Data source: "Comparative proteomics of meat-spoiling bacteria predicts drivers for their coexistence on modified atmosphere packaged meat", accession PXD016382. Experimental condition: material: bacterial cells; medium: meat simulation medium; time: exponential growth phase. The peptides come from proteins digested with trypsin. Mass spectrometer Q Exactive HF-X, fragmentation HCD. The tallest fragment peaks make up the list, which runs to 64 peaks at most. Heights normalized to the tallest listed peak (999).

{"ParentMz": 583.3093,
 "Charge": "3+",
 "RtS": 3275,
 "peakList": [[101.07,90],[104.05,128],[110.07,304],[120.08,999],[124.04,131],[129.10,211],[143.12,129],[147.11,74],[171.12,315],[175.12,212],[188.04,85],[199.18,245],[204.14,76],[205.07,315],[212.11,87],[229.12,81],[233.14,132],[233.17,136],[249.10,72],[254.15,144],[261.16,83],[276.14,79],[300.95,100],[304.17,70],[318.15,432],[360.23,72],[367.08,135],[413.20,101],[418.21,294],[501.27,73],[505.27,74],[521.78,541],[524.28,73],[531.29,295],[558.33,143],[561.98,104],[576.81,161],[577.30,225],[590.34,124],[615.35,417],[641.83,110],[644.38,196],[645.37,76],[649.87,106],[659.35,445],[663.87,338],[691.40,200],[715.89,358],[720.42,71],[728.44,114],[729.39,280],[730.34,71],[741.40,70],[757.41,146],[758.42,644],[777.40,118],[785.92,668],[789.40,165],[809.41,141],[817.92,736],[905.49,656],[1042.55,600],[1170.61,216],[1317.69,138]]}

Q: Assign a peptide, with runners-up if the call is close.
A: IGM[Oxidation]IFQHFNLLNER
Estimated probability: 99%

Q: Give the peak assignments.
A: imm Q at 101.07 | imm M at 104.05 | imm H at 110.07 | imm F at 120.08 | a2 at 143.12 | b2 at 171.12 | y1 at 175.12 | int GM[Oxidation] at 205.07 | int IF-CO at 233.17 | b3-CH4SO at 254.15 | int IF at 261.16 | int FQ at 276.14 | y2 at 304.17 | b3 at 318.15 | int FQH at 413.20 | y3 at 418.21 | y8(2+) at 521.78 | y4 at 531.29 | precursor-CH4SO(3+) at 561.98 | y9-H2O(2+) at 576.81 | precursor-H2O(3+) at 577.30 | y5 at 644.38 | y10(2+) at 659.35 | y11(2+) at 715.89 | y6-NH3 at 741.40 | y12-CH4SO(2+) at 757.41 | y6 at 758.42 | y13-CH4SO(2+) at 785.92 | y12(2+) at 789.40 | y13-NH3(2+) at 809.41 | y13(2+) at 817.92 | y7 at 905.49 | y8 at 1042.55 | y9 at 1170.61 | y10 at 1317.69
Likely also present: SGLKDPSRPIGAFMFLGPTGVGK, charge 4, m/z 583.83; its peaks: y1 at 147.11 | y2 at 204.14 | y4 at 360.23 | b5 at 501.27 | y6 at 558.33 | y7 at 615.35 | y8 at 728.44